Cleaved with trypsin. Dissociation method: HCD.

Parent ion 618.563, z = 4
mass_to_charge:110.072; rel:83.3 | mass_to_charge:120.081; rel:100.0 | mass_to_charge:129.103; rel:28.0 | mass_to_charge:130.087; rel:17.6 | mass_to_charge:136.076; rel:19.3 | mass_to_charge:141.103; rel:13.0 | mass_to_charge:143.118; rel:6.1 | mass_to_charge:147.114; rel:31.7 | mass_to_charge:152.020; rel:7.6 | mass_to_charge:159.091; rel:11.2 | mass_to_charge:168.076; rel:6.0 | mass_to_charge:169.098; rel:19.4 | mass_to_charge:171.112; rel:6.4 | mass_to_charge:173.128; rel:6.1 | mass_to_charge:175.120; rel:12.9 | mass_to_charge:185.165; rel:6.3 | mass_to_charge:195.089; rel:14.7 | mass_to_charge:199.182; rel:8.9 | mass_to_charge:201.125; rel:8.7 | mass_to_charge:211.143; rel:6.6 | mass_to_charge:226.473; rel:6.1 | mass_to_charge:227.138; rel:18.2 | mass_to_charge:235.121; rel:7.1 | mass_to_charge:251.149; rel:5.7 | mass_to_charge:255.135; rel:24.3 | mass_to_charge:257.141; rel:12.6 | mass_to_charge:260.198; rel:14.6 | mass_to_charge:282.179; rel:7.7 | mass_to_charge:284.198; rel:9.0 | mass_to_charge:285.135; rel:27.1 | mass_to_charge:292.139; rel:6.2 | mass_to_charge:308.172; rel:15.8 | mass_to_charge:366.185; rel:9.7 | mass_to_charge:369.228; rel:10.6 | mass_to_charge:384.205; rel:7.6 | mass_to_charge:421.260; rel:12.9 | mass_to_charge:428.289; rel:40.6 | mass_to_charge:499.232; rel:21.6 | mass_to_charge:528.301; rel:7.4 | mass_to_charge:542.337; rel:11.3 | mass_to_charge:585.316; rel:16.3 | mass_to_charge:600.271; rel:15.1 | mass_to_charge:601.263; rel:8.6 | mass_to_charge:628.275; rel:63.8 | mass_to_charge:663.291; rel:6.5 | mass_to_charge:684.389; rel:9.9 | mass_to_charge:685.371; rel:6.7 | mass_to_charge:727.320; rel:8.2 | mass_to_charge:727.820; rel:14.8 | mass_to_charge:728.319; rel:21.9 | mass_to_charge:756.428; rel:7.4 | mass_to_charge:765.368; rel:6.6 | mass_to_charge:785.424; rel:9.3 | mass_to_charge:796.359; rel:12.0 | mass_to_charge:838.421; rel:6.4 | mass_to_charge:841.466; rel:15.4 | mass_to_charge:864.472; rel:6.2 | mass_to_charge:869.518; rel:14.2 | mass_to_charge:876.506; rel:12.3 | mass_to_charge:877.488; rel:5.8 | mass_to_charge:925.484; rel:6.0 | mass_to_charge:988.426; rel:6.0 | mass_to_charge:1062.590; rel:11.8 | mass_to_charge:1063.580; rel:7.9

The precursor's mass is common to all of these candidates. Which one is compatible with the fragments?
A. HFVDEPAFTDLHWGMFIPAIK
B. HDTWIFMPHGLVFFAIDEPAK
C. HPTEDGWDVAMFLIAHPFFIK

Option: A; peptide: HFVDEPAFTDLHWGMFIPAIK.

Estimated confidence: near certain
Fragment assignments: 147.114 -> y1, 260.198 -> y2, 428.289 -> y4, 876.506 -> y8, 1062.590 -> y9, 285.135 -> b2, 384.205 -> b3, 499.232 -> b4, 628.275 -> b5, 796.359 -> b7, 129.103 -> y1-H2O, 130.087 -> y1-NH3, 257.141 -> a2, 141.103 -> internal PA-CO, 169.098 -> internal PA, 211.143 -> internal IP, 110.072 -> immonium H, 120.081 -> immonium F, 159.091 -> immonium W